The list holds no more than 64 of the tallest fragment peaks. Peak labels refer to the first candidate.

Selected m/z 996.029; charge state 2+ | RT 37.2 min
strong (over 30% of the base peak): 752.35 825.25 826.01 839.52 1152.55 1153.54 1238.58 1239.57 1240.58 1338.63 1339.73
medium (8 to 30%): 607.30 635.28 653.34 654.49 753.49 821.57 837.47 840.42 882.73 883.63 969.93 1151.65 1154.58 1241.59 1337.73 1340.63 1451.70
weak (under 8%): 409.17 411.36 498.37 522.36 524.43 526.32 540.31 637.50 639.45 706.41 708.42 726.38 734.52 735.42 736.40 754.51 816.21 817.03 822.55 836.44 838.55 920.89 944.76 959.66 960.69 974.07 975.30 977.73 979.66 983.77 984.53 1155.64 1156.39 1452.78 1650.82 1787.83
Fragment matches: 411.36 (a4+) | 522.36 (b5-H2O+) | 540.31 (b5+) | 607.30 (y5+) | 635.28 (b6-H2O+) | 653.34 (b6+) | 654.49 (b6+ iso1) | 726.38 (y13++) | 734.52 (b7-H2O+) | 736.40 (y6+) | 752.35 (b7+) | 753.49 (b7+ iso1) | 821.57 (b8-H2O+) | 822.55 (b8-H2O+ iso1) | 825.25 (y15++) | 837.47 (y7+) | 838.55 (y7+ iso1) | 839.52 (b8+) | 840.42 (b8+ iso1) | 882.73 (y16++) | 1152.55 (y10+) | 1153.54 (y10+ iso1) | 1239.57 (y11+) | 1240.58 (y11+ iso1) | 1338.63 (y12+) | 1339.73 (y12+ iso1) | 1451.70 (y13+) | 1452.78 (y13+ iso1) | 1787.83 (b16+)
Peptide candidates:
- LLDPTIVSPAFTQ(deam)FQQGK (80%)
- LLDPTIVSPAFTQFQQ(deam)GK (10%)
- LLDPTIVSPAFTQFQ(deam)QGK (10%)
Source protein: UPF0182 protein Rv3193c (Rv3193c, P9WFL3)
Location: 370-387
Organism: Mycobacterium tuberculosis

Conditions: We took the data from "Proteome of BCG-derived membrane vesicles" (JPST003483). Species of origin: Mycobacterium tuberculosis variant bovis BCG. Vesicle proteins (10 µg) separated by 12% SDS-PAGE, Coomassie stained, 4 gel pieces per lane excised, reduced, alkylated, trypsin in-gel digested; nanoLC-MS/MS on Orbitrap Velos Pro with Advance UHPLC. Recorded for this sample: strain: BCG; material: membrane vesicles; extract: SDS-PAGE in-gel tryptic digest. Digestion was done with trypsin. Tandem mass spectra were obtained on LTQ Orbitrap Velos Pro. Fragments were measured at unit resolution, so match them within 0.5 m/z.